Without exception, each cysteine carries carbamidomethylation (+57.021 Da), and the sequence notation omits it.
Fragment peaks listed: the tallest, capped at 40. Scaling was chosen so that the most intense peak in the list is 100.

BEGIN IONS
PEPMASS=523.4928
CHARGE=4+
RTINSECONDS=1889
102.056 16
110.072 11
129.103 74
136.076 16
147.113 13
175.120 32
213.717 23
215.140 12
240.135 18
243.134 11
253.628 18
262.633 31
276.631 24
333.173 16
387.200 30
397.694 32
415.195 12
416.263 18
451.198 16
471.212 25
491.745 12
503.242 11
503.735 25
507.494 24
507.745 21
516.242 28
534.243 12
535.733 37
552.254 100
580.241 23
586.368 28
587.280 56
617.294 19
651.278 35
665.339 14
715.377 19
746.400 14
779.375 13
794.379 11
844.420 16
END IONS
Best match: EREHLEM(ox)ELEKAEM(ox)ER
Probability correct: 99%
Mods: oxidation on M7 and oxidation on M14
Calculated monoisotopic mass: 2089.9409 Da
Precursor error: +0.6 ppm
Bonds covered: 11 of 15
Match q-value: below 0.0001
From protein: Kinectin (KTN1, Q86UP2)
Observed mass: 2089.942 Da
Stretches of unproven order: E1-E3, L9-E10, M14-E15
Fragment annotation: b4 = 552.254 | y5-CH4SO = 587.280 | b8^2 = 535.733 | y5 = 651.278 | y1 = 175.120 | b6^2 = 397.694 | a3 = 387.200 | y4-CH4SO = 516.242 | b7^2 = 471.212 | parent-CH4SO^4 = 507.494 | b4^2 = 276.631 | y4 = 580.241 | parent-CH4SO^4+i = 507.745 | y6-CH4SO = 715.377 | y3 = 451.198 | a1 = 102.056 | b5^2 = 333.173 | y7-CH4SO = 844.420 | b5 = 665.339 | y6 = 779.375 | int(LE-CO) = 215.140 | b3 = 415.195 | b4-H2O = 534.243 | H immonium = 110.072 | b6 = 794.379 | int(LE) = 243.134

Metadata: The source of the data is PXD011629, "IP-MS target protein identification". Conditions of this sample: material: SDS-PAGE gel band of immunoprecipitate; treatment: immunoprecipitation with monoclonal antibody; extract: antibody pull-down, in-gel digest. The proteins underwent trypsin digestion. The experiment used HCD for fragmentation.